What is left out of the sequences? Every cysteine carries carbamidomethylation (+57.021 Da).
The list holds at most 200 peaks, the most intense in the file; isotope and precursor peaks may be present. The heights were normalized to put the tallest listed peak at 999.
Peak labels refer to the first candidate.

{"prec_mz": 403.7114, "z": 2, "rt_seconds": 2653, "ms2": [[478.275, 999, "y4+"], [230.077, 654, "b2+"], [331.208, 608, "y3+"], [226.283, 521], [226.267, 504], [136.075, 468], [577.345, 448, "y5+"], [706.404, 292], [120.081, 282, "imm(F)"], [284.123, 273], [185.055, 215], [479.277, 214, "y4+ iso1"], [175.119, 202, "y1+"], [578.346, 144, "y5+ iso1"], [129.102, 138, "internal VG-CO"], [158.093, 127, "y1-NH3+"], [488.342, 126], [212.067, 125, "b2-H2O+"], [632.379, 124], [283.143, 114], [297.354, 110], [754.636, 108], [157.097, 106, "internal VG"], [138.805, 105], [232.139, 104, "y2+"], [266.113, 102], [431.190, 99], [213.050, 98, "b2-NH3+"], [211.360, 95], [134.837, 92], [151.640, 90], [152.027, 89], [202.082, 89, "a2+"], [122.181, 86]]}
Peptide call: DNVFVGR (99%)
Mods: none; Theoretical neutral mass: 805.4083 Da; Bond coverage: 5 of 6; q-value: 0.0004; Protein's organism: Chlamydomonas reinhardtii

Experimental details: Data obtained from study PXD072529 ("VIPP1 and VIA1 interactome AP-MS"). Species listed for the study: Synechocystis sp. PCC 6803 and Chlamydomonas reinhardtii. Protease: trypsin. The method of fragmentation was HCD.